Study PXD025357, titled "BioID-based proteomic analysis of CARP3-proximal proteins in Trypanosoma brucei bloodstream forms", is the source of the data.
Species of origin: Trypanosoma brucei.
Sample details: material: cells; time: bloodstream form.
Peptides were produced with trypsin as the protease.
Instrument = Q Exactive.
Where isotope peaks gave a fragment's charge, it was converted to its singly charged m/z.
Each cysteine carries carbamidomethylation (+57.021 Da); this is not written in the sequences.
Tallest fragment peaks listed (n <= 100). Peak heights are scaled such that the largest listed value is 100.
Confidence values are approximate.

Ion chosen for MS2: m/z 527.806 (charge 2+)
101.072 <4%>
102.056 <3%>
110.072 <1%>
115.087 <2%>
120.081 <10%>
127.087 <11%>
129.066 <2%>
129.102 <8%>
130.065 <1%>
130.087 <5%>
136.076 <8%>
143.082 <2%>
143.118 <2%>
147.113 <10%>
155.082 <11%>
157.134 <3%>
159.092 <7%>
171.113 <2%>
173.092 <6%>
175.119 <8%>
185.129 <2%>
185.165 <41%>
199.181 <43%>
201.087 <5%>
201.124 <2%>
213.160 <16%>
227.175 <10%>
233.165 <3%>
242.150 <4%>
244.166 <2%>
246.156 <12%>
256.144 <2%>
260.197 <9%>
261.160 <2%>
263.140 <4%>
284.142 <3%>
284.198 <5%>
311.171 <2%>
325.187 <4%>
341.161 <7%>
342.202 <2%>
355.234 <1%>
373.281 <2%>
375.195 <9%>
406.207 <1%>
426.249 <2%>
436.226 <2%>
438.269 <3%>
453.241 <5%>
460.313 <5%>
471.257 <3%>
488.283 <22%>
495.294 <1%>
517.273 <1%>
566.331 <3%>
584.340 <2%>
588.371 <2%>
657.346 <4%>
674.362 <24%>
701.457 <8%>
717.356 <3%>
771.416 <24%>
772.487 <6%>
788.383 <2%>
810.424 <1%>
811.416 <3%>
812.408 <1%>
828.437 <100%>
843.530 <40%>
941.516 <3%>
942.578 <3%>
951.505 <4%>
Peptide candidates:
* LIGPWLEAR: 99%
Bond coverage: 8 of 8; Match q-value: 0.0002; Source protein: Clathrin heavy chain (Tb10.70.0830, Q38B01); Location: 872-880; Observed mass: 1053.597 Da
What each peak is:
102.056	immonium E
127.087	int(GP-28)
143.118	int(IG-28)
155.082	int(GP)
159.092	immonium W
171.113	int(IG)
173.092	int(EA-28)
175.119	y1
199.181	a2
201.087	int(EA)
227.175	b2
246.156	y2
284.198	b3
341.161	int(GPW)
375.195	y3
406.207	y7-17(2+)
488.283	y4
674.362	y5
771.416	y6
810.424	y7-18
811.416	y7-17
828.437	y7
941.516	y8